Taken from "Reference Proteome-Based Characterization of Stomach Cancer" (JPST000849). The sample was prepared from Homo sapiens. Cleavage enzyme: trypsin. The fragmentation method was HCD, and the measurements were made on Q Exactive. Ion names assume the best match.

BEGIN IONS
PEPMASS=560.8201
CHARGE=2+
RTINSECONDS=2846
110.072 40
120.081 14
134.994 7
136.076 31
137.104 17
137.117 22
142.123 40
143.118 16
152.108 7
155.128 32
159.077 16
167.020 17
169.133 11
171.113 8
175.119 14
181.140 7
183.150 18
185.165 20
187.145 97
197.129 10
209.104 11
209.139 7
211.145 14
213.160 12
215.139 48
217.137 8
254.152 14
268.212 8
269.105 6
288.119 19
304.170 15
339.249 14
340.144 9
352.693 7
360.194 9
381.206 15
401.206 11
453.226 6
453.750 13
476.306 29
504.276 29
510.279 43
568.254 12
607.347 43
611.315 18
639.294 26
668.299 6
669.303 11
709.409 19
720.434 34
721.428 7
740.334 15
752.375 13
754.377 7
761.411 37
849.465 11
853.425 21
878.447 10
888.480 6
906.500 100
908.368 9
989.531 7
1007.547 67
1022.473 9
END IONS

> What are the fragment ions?
mz,ion
155.128,y1
268.212,y2
339.249,y3
476.306,y4
607.347,y5
720.434,y6
849.465,y7
906.500,y8
453.750,y8²⁺
1007.547,y9
504.276,y9²⁺
215.139,b2
401.206,b4
853.425,b8
137.117,y1-H2O
888.480,y8-H2O
989.531,y9-H2O
197.129,b2-H2O
254.152,b3-H2O
187.145,a2
159.077,internal TG
209.104,internal HA
269.105,internal MH
288.119,internal TGE
340.144,internal MHA
453.226,internal IMHA
110.072,immonium H

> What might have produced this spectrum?
ITGEIMHALK(+8.01), probability 0.99

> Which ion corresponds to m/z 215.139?
m/z 215.139 = b2; the first 2 residues (IT), charge 1+.

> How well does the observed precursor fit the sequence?
Computed m/z 560.8174, giving +4.9 ppm error.

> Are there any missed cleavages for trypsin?
Zero missed sites.

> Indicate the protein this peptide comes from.
PDZ and LIM domain protein 7 (PDLIM7, Q9NR12), residues 348 to 357.